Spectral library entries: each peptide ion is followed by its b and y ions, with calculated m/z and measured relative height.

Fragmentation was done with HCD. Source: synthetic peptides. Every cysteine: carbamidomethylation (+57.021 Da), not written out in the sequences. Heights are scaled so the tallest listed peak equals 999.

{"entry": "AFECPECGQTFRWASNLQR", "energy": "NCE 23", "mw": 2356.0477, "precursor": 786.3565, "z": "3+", "peakList": {"175.119": [10, "y1"],"219.113": [151, "b2"],"348.155": [90, "b3"],"508.186": [102, "b4"],"515.781": [8, "y8 2+"],"589.315": [13, "y9 2+"],"639.839": [28, "y10 2+"],"688.374": [9, "y6"],"703.868": [6, "y11 2+"],"732.379": [61, "y12 2+"],"734.281": [6, "b6"],"812.394": [65, "y13 2+"],"874.453": [10, "y7"],"876.915": [39, "y14 2+"],"925.442": [999, "y15 2+"],"1005.457": [349, "y16 2+"],"1069.978": [232, "y17 2+"],"1143.513": [5, "y18 2+"]}}

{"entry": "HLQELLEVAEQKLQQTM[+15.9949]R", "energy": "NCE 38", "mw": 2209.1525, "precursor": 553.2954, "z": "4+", "peakList": {"175.119": [612, "y1"],"212.105": [64, "y3 2+"],"251.150": [549, "b2"],"276.134": [51, "y4 2+"],"311.171": [50, "b5 2+"],"379.209": [159, "b3"],"423.202": [49, "y3"],"460.753": [157, "y7 2+"],"508.251": [973, "b4"],"524.782": [100, "y8 2+"],"551.261": [199, "y4"],"589.303": [70, "y9 2+"],"611.324": [54, "y15 3+"],"621.336": [999, "b5"],"624.822": [327, "y10 2+"],"674.356": [147, "y11 2+"],"679.319": [311, "y5"],"734.420": [459, "b6"],"792.403": [318, "y6"],"863.462": [361, "b7"],"920.498": [160, "y7"]}}

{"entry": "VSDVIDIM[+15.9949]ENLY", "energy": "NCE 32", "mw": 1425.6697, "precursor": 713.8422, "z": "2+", "peakList": {"182.081": [880, "y1"],"187.108": [422, "b2"],"295.165": [199, "y2"],"302.135": [999, "b3"],"401.203": [557, "b4"],"514.287": [157, "b5"],"629.314": [302, "b6"],"742.398": [136, "b7"],"1018.476": [157, "b9"],"1132.519": [108, "b10"]}}

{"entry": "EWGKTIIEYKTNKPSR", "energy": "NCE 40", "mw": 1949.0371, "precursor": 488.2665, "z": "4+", "peakList": {"175.119": [999, "y1"],"180.106": [67, "y3 2+"],"262.151": [121, "y2"],"316.129": [19, "b2"],"351.698": [65, "y6 2+"],"359.204": [773, "y3"],"415.746": [167, "y7 2+"],"479.256": [51, "b8 2+"],"487.299": [163, "y4"],"497.277": [184, "y8 2+"],"501.246": [31, "b4"],"561.799": [106, "y9 2+"],"601.342": [226, "y5"],"618.341": [105, "y10 2+"],"702.389": [559, "y6"],"725.407": [32, "y12 2+"],"732.380": [51, "b12 2+"],"830.484": [140, "y7"],"993.548": [90, "y8"],"1122.590": [61, "y9"],"1235.674": [36, "y10"]}}

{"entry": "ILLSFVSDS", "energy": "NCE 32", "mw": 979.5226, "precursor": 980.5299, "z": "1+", "peakList": {"221.077": [94, "y2"],"227.175": [999, "b2"],"308.109": [161, "y3"],"340.259": [237, "b3"],"407.177": [110, "y4"],"427.292": [243, "b4"],"554.246": [56, "y5"],"574.360": [90, "b5"],"641.278": [32, "y6"],"673.428": [27, "b6"],"754.362": [89, "y7"],"867.446": [17, "y8"],"875.487": [19, "b8"]}}

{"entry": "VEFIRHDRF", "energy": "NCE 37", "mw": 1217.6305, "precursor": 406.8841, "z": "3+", "peakList": {"166.086": [58, "y1"],"229.118": [124, "b2"],"287.640": [55, "y4 2+"],"322.187": [494, "y2"],"323.190": [74, "b5 2+"],"365.691": [54, "y5 2+"],"422.233": [999, "y6 2+"],"437.214": [136, "y3"],"495.767": [519, "y7 2+"],"560.288": [591, "y8 2+"],"574.273": [426, "y4"]}}

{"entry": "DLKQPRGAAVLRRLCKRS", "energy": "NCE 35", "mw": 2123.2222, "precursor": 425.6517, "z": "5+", "peakList": {"106.050": [390, "y1"],"184.097": [369, "y4 3+"],"229.118": [269, "b2"],"262.151": [47, "y2"],"357.213": [35, "b3"],"390.246": [123, "y3"],"396.577": [35, "y9 3+"],"410.235": [235, "y6 2+"],"420.256": [113, "y10 3+"],"443.935": [51, "y11 3+"],"462.942": [417, "y12 3+"],"469.264": [252, "b9 2+"],"485.272": [184, "b4"],"488.285": [97, "y7 2+"],"547.326": [999, "y14 3+"],"550.277": [101, "y4"],"579.002": [436, "b15 3+"],"590.013": [528, "y15 3+"],"632.711": [274, "y16 3+"],"663.361": [82, "y5"]}}

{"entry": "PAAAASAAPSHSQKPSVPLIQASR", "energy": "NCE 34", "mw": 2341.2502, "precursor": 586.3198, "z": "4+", "peakList": {"169.097": [501, "b2"],"175.119": [113, "y1"],"240.134": [439, "b3"],"262.151": [42, "y2"],"287.669": [26, "y5 2+"],"311.171": [285, "b4"],"333.188": [135, "y3"],"382.208": [165, "b5"],"392.737": [688, "y7 2+"],"442.272": [17, "y8 2+"],"458.237": [7, "b15 3+"],"461.247": [422, "y4"],"466.733": [20, "b11 2+"],"469.241": [105, "b6"],"510.249": [49, "b12 2+"],"516.627": [13, "y14 3+"],"520.271": [33, "b17 3+"],"534.314": [31, "y10 2+"],"540.278": [119, "b7"],"552.622": [10, "b18 3+"],"574.331": [575, "y5"],"577.988": [61, "y16 3+"],"590.316": [25, "b19 3+"],"598.362": [15, "y11 2+"],"601.667": [32, "y17 3+"],"611.315": [110, "b8"],"638.326": [32, "b14 2+"],"654.357": [37, "y19 3+"],"678.036": [38, "y20 3+"],"686.852": [19, "b15 2+"],"687.415": [229, "y6"],"701.715": [19, "y21 3+"],"705.907": [24, "y13 2+"],"708.367": [18, "b9"],"723.387": [11, "b23 3+"],"725.394": [36, "y22 3+"],"749.073": [13, "y23 3+"],"774.436": [45, "y14 2+"],"779.902": [25, "b17 2+"],"784.468": [999, "y7"],"817.952": [30, "y15 2+"],"866.479": [206, "y16 2+"],"883.536": [26, "y8"],"901.997": [81, "y17 2+"],"937.516": [51, "y18 2+"],"970.568": [35, "y9"],"981.032": [69, "y19 2+"],"1016.550": [41, "y20 2+"],"1052.069": [16, "y21 2+"],"1067.621": [197, "y10"],"1195.716": [22, "y11"],"1410.806": [12, "y13"]}}

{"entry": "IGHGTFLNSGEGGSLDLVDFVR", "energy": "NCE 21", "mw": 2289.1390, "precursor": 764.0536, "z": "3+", "peakList": {"175.119": [169, "y1"],"274.187": [91, "y2"],"420.722": [48, "b8 2+"],"421.256": [140, "y3"],"464.238": [77, "b9 2+"],"488.777": [73, "y8 2+"],"492.749": [81, "b10 2+"],"532.293": [53, "y9 2+"],"536.283": [362, "y4"],"557.270": [423, "b11 2+"],"560.803": [40, "y10 2+"],"585.781": [262, "b12 2+"],"589.314": [118, "y11 2+"],"613.309": [69, "b6"],"614.291": [213, "b13 2+"],"635.351": [550, "y5"],"653.836": [75, "y12 2+"],"657.807": [473, "b14 2+"],"682.346": [69, "y13 2+"],"714.349": [170, "b15 2+"],"725.862": [107, "y14 2+"],"726.393": [188, "b7"],"748.435": [351, "y6"],"771.863": [640, "b16 2+"],"782.884": [77, "y15 2+"],"828.405": [315, "b17 2+"],"840.436": [128, "b8"],"863.462": [999, "y7"],"927.468": [79, "b9"],"976.546": [377, "y8"],"984.490": [98, "b10"],"1008.987": [43, "b20 2+"],"1058.521": [39, "b21 2+"],"1063.578": [149, "y9"],"1113.532": [149, "b11"],"1120.600": [157, "y10"],"1170.554": [48, "b12"],"1177.621": [322, "y11"],"1227.575": [46, "b13"],"1306.664": [52, "y12"],"1314.607": [65, "b14"],"1363.685": [30, "y13"]}}

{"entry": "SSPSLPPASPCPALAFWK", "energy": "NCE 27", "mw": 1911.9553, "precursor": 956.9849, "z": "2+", "peakList": {"147.113": [21, "y1"],"272.124": [6, "b3"],"333.192": [23, "y2"],"359.156": [45, "b4"],"472.240": [84, "b5"],"480.261": [22, "y3"],"545.281": [10, "y9 2+"],"551.298": [34, "y4"],"569.293": [18, "b6"],"664.382": [8, "y5"],"672.842": [18, "y12 2+"],"721.368": [999, "y13 2+"],"737.383": [10, "b8"],"777.911": [30, "y14 2+"],"824.415": [18, "b9"],"832.472": [27, "y7"],"869.953": [76, "y16 2+"],"992.502": [7, "y8"],"1089.555": [81, "y9"],"1176.587": [36, "y10"],"1247.624": [19, "y11"],"1344.677": [98, "y12"],"1441.730": [520, "y13"]}}